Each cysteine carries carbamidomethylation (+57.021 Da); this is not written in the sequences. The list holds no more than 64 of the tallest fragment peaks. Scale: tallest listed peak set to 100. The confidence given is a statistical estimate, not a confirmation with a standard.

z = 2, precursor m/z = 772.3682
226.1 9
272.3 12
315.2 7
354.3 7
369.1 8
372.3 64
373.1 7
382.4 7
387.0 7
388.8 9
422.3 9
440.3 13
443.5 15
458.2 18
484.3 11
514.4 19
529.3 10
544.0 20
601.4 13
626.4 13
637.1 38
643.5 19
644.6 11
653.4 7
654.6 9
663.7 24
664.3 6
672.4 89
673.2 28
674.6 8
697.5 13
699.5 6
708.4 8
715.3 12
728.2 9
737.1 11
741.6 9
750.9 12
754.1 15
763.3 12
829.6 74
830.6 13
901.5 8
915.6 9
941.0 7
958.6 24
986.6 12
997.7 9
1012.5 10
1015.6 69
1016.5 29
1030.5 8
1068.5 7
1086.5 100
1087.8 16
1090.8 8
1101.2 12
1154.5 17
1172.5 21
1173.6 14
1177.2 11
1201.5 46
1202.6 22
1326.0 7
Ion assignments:
- 372.3: y3
- 443.5: y4
- 514.4: y5
- 643.5: y6
- 829.6: y8
- 958.6: y9
- 1015.6: y10
- 1086.5: y11
- 544.0: y11++
- 1201.5: y12
- 601.4: y12++
- 637.1: y13++
- 672.4: y14++
- 737.1: y15++
- 272.3: b3
- 458.2: b5
- 529.3: b6
- 715.3: b8
- 901.5: b10
- 1030.5: b11
- 1172.5: b13
- 699.5: b15++
- 354.3: y3-H2O
- 626.4: y6-NH3
- 1068.5: y11-H2O
- 440.3: b5-H2O
- 1012.5: b11-H2O
- 1154.5: b13-H2O
- 315.2: a4
- 763.3: prec-H2O++
- 830.6: y8 M+1
- 1016.5: y10 M+1
- 1173.6: b13 M+1
- 1202.6: y12 M+1
Best match: AEAADAGEGEEAAPKK
How sure: secure, 99%
Not ruled out: none
Elemental formula: C63H102N18O27
Calculated mass: 1542.7162 Da
Error: +3.7 ppm
Taxon: Rhizobium leguminosarum
Precursor neutral mass: 1542.722 Da
Stretches of unproven order: G9-E10, P14-K15

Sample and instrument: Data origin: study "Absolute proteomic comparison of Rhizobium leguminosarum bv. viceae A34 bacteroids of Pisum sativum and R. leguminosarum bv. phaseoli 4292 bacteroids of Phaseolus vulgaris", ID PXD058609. Bacteroids purified from nodules, proteins acetone-precipitated, reduced, alkylated, digested with trypsin/Lys-C, spiked with Hi3 Phos B standard; nanoACQUITY UPLC 100 min gradient, LTQ-Orbitrap. Recorded for this sample: material: root nodule bacteroids. The sample was digested using trypsin. Acquisition details: instrument LTQ Orbitrap, fragmentation CID. Expect fragment mass errors of up to 0.5 m/z.